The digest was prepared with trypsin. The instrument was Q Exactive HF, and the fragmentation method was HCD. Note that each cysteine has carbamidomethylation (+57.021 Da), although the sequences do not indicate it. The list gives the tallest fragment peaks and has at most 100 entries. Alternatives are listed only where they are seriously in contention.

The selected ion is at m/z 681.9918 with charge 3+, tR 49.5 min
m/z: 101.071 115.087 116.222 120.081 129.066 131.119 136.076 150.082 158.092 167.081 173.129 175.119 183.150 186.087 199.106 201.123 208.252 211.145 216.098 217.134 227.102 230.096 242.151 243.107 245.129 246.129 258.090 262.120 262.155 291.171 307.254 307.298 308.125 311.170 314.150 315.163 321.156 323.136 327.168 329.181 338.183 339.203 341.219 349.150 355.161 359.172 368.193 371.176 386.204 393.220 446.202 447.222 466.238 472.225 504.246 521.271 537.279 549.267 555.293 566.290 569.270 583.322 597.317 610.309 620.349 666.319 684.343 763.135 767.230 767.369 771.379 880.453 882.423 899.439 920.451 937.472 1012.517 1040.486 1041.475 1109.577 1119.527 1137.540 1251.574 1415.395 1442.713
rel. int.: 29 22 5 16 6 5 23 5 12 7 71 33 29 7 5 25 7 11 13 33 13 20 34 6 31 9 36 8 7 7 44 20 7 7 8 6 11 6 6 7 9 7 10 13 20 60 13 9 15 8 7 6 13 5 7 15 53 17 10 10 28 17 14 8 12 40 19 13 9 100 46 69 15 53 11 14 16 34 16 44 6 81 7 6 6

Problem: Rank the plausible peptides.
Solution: SLQGYPFNPCLTEAQYR
Match probability: 99%
Runners-up: nothing close

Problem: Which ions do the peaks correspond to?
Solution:
ion	m/z
y1	175.12
y2	338.18
y3	466.24
y4	537.28
y5	666.32
y6	767.37
y7	880.45
y8	1040.49
y9	1137.54
y9^2	569.27
y10	1251.57
b2	201.12
b3	329.18
b4	386.20
b5	549.27
y1-NH3	158.09
y2-NH3	321.16
y9-H2O	1119.53
b3-H2O	311.17
b4-H2O	368.19
a2	173.13
a5	521.27
internal QG	186.09
internal PF-CO	217.13
internal PC-CO	230.10
internal LQ	242.15
internal PF	245.13
internal PC	258.09
internal FN	262.12
internal QGY	349.15
internal PFN	359.17
internal PCL	371.18
internal QGYP	446.20
internal PCLT	472.23
Q immonium	101.07
F immonium	120.08
Y immonium	136.08

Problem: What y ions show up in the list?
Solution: y1, y2, y3, y4, y5, y6, y7, y8, y9 and y10.

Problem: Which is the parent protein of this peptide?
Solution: Arginine kinase (V5H503), residues 129 to 145 (not unique: other genes encoding it, 1).

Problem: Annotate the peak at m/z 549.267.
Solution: The peak at m/z 549.267 belongs to b5, i.e. the first 5 residues (SLQGY), charge 1+.